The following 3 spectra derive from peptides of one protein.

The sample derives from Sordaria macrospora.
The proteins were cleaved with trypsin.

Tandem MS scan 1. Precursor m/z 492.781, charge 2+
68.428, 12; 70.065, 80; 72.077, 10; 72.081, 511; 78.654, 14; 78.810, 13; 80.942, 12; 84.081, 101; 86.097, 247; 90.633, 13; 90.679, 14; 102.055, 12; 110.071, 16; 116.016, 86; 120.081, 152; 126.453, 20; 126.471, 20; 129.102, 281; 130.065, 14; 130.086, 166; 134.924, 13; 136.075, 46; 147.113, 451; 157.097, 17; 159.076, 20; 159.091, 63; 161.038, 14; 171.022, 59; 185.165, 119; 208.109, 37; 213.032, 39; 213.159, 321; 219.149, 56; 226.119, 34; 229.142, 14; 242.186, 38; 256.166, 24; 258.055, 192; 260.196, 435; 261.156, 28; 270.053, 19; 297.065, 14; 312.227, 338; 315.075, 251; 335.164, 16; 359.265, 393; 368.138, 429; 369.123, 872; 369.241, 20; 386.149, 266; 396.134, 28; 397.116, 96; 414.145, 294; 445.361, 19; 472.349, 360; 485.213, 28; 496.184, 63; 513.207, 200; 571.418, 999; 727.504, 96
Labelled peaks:
ion	m/z
y(1)	147.113
y(2)	260.196
y(3)	359.265
y(4)	472.349
y(5)	571.418
y(7)	727.504
b(2)	258.055
b(3)	315.075
b(4)	414.145
b(5)	513.207
y(1)-H2O	129.102
y(1)-NH3	130.086
y(2)-H2O	242.186
b(3)-H2O	297.065
b(4)-H2O	396.134
b(4)-NH3	397.116
b(5)-NH3	496.184
a(4)	386.149
a(5)	485.213
int. GV	157.097
int. VI-CO	185.165
int. VI	213.159
int. GVV	256.166
int. VVI	312.227
V immonium	72.081
K-NH3 immonium	84.081
L/I immonium	86.097
Possible peptides:
* C[+57.0215]N[-17.0265]GVVIVIK (90%)

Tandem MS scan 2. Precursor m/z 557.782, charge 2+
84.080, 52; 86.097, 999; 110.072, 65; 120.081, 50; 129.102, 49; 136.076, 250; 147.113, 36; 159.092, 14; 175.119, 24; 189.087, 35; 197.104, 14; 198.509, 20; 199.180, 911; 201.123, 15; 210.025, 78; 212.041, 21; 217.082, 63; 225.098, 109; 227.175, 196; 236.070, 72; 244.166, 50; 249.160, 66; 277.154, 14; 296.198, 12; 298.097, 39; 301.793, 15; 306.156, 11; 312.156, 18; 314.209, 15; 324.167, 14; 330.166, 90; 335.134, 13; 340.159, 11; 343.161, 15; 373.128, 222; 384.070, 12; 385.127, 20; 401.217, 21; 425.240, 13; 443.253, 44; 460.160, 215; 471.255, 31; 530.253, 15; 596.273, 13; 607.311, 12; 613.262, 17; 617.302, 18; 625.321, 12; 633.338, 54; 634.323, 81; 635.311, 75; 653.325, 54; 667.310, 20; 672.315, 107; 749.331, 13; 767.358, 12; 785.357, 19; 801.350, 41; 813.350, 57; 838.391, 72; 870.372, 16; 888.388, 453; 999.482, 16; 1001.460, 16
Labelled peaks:
ion	m/z
y(2)	236.070
y(3)	373.128
y(4)	460.160
y(6)	672.315
y(7)	801.350
y(8)	888.388
y(9)	1001.460
b(2)	227.175
b(3)	314.209
b(4)	443.253
y(8)-H2O	870.372
b(3)-H2O	296.198
b(4)-H2O	425.240
a(2)	199.180
int. SE-CO	189.087
int. SH-CO	197.104
int. IS	201.123
int. SE	217.082
int. SH	225.098
int. HC[+57.0215]	298.097
int. VSH-H2O	306.156
int. ISE-H2O	312.156
int. VSH	324.167
int. ISE	330.166
int. SHC[+57.0215]	385.127
L/I immonium	86.097
H immonium	110.072
Possible peptides:
* LISEIVSHC[+57.0215]G (99%)

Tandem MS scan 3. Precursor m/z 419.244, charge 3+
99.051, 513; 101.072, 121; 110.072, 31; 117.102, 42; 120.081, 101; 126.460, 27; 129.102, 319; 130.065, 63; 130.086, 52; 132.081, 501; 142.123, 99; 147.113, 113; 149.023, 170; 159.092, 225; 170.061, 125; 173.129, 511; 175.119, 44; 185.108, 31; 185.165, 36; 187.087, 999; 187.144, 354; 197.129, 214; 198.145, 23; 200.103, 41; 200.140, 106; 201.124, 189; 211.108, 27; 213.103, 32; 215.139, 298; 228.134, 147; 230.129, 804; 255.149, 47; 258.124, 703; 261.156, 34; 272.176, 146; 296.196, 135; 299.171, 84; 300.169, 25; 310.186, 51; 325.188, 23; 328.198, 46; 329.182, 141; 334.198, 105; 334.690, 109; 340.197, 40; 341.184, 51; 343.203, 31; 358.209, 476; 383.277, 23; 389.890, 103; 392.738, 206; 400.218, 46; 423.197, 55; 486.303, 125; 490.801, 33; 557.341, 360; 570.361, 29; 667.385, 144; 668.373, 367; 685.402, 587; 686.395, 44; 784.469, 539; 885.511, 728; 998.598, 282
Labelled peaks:
ion	m/z
y(1)	147.113
y(2)	261.156
y(3)	358.209
y(4)	486.303
y(5)	557.341
y(6)	685.402
y(6)^2+	343.203
y(7)	784.469
y(7)^2+	392.738
y(8)	885.511
y(9)	998.598
b(2)	258.124
y(1)-H2O	129.102
y(1)-NH3	130.086
y(3)-H2O	340.197
y(3)-NH3	341.184
y(6)-NH3	668.373
y(6)-NH3^2+	334.690
y(9)-H2O^2+	490.801
a(2)	230.129
int. TV-CO	173.129
int. IT-CO	187.144
int. IT-H2O	197.129
int. QA	200.103
int. AK	200.140
int. TV	201.124
int. IT	215.139
int. VQ	228.134
int. WI-CO	272.176
int. VQA	299.171
int. WI	300.169
int. QAK	328.198
int. TVQ	329.182
int. TVQA	400.218
Q immonium	101.072
W immonium	159.092
Possible peptides:
* AWITVQAKPNK (98%)

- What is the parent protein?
  Adenylyl cyclase-associated protein (SMACR_01847, A0A8S9A8E0).

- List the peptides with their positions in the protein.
  AWITVQAKPNK (171-181), CNGVVIVIK (402-410), LISEIVSHCG (514-523).

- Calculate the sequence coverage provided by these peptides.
  Residue count: 30 covered of 523 total (6%).